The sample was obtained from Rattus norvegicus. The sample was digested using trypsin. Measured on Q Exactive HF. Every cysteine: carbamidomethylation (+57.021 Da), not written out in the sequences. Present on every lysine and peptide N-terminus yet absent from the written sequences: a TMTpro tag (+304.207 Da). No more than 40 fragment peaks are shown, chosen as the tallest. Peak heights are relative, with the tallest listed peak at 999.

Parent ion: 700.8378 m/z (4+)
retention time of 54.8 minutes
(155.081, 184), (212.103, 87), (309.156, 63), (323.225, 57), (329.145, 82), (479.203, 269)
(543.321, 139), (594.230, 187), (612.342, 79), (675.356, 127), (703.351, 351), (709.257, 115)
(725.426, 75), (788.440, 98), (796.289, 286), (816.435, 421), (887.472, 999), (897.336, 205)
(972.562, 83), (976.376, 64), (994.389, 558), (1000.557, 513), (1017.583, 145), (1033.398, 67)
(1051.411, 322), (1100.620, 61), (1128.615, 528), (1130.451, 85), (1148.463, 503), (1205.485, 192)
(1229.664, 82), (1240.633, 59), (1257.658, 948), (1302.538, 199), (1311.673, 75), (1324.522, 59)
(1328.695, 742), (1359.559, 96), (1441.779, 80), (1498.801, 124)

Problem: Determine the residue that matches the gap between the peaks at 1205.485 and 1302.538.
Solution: The spacing comes out at 97.053. That corresponds to proline (P), residue mass 97.053.

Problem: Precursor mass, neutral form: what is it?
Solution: Using (m/z − 1.00728) × 4, the mass is 2799.322 Da.

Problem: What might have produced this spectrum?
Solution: THCLALQEALGPGPGPTSDDGCSR
ID confidence: 0.99

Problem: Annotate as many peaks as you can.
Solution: {"155.08": "GP internal", "212.10": "GPG internal", "309.16": "GPGP internal", "329.15": "QEA internal", "479.20": "y4", "543.32": "b2", "594.23": "y5", "675.36": "a3", "703.35": "b3", "709.26": "y6", "788.44": "a4", "796.29": "y7", "816.44": "b4", "887.47": "b5", "897.34": "y8", "972.56": "a6", "976.38": "y9-H2O", "994.39": "y9", "1000.56": "b6", "1033.40": "y10-H2O", "1051.41": "y10", "1100.62": "a7", "1128.62": "b7", "1130.45": "y11-H2O", "1148.46": "y11", "1205.49": "y12", "1229.66": "a8", "1240.63": "b8-NH3", "1257.66": "b8", "1302.54": "y13", "1311.67": "b9-NH3", "1328.70": "b9", "1359.56": "y14", "1441.78": "b10", "1498.80": "b11"}